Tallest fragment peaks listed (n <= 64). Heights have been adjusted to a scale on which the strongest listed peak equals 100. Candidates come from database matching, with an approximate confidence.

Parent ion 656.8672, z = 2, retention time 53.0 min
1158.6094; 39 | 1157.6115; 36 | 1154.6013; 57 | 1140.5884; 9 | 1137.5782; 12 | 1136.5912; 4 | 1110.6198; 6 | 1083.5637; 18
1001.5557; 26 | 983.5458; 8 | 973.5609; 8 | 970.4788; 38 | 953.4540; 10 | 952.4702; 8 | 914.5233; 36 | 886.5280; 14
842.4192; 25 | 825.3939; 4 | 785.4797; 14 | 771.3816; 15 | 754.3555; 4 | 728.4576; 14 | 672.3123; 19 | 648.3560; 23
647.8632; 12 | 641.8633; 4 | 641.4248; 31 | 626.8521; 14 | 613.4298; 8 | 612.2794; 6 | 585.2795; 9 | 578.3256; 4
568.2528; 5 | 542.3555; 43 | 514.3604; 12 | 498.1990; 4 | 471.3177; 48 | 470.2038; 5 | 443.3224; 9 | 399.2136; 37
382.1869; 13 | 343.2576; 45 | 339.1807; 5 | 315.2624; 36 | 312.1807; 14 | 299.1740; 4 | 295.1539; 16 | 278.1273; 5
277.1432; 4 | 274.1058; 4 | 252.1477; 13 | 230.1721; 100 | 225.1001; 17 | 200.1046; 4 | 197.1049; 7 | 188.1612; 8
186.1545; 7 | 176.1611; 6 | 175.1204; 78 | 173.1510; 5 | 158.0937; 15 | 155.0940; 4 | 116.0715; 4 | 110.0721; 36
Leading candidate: (tmt)-LQAVSGESHR
ID confidence: 99%
Mods: a TMT 6/10/11-plex tag on the N-terminus; Chemical formula: C52[13C]4H94N17[15N]O18; Calculated monoisotopic mass: 1311.7098 Da; Intensity explained: 76%; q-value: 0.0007; From protein: LUD domain-containing protein (Dhaf_3084, B8G046); Position in protein: 15-24; Protein's organism: Desulfitobacterium hafniense; Observed mass: 1311.720 Da
Ion assignments: 110.07 -> immonium H, 158.09 -> y1-NH3, 175.12 -> y1, 197.10 -> internal SH-CO, 200.10 -> internal QA, 225.10 -> internal SH, 230.17 -> tag ion, 274.11 -> internal SGE, 295.15 -> y2-NH3, 299.17 -> internal QAV, 312.18 -> y2, 315.26 -> a1, 343.26 -> b1, 382.19 -> y3-NH3, 399.21 -> y3, 443.32 -> a2, 471.32 -> b2, 514.36 -> a3, 542.36 -> b3, 568.25 -> y5-NH3, 585.28 -> y5, 613.43 -> a4, 641.42 -> b4, 647.86 -> precursor-H2O++, 648.36 -> precursor-NH3++, 672.31 -> y6, 728.46 -> b5, 754.36 -> y7-NH3, 771.38 -> y7, 785.48 -> b6, 825.39 -> y8-NH3, 842.42 -> y8, 886.53 -> a7, 914.52 -> b7, 952.47 -> y9-H2O, 953.45 -> y9-NH3, 970.48 -> y9, 973.56 -> a8, 983.55 -> b8-H2O, 1001.56 -> b8

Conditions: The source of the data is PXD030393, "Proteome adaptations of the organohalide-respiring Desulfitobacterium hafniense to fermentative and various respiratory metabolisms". Derived from Desulfitobacterium hafniense DCB-2. Digestion: trypsin. The instrument in this experiment was Orbitrap Fusion Lumos; ions were fragmented by HCD.